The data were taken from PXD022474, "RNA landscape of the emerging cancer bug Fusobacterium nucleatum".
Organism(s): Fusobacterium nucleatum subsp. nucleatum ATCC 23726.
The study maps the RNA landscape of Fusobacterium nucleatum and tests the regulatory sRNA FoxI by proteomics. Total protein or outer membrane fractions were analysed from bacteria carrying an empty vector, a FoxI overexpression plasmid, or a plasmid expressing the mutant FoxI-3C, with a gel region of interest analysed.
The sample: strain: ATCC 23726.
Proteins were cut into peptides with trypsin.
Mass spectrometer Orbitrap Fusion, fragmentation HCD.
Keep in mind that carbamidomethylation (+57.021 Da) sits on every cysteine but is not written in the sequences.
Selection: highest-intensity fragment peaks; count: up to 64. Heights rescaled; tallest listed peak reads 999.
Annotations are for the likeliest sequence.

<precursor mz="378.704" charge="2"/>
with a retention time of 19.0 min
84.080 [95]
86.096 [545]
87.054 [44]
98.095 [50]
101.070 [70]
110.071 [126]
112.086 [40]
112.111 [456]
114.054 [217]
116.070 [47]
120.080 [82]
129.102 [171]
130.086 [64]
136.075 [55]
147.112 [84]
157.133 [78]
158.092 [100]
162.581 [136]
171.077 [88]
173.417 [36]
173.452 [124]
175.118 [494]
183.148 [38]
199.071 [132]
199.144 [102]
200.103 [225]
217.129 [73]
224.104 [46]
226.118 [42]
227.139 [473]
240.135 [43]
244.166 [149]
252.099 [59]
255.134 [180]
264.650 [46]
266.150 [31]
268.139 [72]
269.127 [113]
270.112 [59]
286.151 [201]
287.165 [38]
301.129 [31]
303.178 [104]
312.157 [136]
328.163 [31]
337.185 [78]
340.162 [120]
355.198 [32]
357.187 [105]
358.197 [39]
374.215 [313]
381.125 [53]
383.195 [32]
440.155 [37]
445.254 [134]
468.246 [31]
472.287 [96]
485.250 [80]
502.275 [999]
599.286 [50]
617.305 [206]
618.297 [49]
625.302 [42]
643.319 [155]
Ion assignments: {"y1": 175.118, "y2": 303.178, "y3": 374.215, "y4": 445.254, "y5": 502.275, "y6": 617.305, "b2": 255.134, "b3": 312.157, "b4": 383.195, "y1-NH3": 158.092, "y2-NH3": 286.151, "y3-NH3": 357.187, "y5-NH3": 485.250, "y6-H2O": 599.286, "a1": 112.111, "a2": 227.139, "a4": 355.198, "int AQ": 200.103, "int GAAQ": 328.163, "imm(L/I)": 86.096, "imm(Q)": 101.070, "imm(R-NH3)": 112.086}
Top candidate: (+26)-LDGAAQR [fairly confident]
Modifications: an acetaldehyde adduct on the N-terminus
Calculated monoisotopic mass: 755.3926 Da
Cleavages seen: 6 of 6
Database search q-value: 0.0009
Protein match: Glyceraldehyde-3-phosphate dehydrogenase (gap, D5RAR0)
Protein positions: 228-234
Organism: Fusobacterium nucleatum